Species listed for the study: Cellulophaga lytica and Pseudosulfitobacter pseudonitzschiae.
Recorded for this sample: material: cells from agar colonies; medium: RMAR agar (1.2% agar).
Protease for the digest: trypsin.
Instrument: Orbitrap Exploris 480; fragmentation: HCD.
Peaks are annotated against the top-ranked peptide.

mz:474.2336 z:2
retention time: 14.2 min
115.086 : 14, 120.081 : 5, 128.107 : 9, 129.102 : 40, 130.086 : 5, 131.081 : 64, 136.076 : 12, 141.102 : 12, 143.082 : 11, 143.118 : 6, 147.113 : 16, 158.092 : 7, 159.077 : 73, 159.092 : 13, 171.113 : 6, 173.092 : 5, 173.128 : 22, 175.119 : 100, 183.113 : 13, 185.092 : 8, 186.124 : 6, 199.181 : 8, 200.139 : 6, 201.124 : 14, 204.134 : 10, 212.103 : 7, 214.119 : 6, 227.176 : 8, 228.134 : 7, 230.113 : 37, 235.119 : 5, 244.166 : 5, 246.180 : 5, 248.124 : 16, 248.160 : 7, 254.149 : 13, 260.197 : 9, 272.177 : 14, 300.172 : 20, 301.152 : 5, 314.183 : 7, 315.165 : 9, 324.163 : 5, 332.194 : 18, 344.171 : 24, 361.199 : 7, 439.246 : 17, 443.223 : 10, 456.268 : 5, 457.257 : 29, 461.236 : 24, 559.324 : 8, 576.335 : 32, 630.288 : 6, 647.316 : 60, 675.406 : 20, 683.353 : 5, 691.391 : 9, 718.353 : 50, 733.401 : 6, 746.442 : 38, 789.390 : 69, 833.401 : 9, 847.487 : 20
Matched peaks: 115.086 internal AA-CO; 129.102 y(1)-H2O; 130.086 y(1)-NH3; 131.081 a(2); 143.082 internal AA; 147.113 y(1); 159.077 b(2); 159.092 immonium W; 186.124 y(2)-H2O; 204.134 y(2); 212.103 b(3)-H2O; 214.119 internal AAA; 230.113 b(3); 301.152 b(4); 314.183 y(3)-H2O; 315.165 y(3)-NH3; 324.163 y(5)²⁺; 332.194 y(3); 443.223 y(4)-H2O; 461.236 y(4); 630.288 y(5)-NH3; 647.316 y(5); 718.353 y(6); 789.390 y(7)
Candidate sequences:
- SAAAWEQGK [0.99]
Elemental formula: C41H62N12O14 | Calculated mass: 946.4508 Da | Precursor error: +1.9 ppm | Explained intensity: 50% | From protein: acetyl-CoA C-acetyltransferase (Celly_2417, F0RHG8) | Species: Cellulophaga lytica | Order taken from the database: S1-A2
Likely also present: VTAVGTGLTK/2 at m/z 473.78, with 201.124 b(2); 248.160 y(2); 576.335 y(6); 675.406 y(7); 746.442 y(8); 847.487 y(9)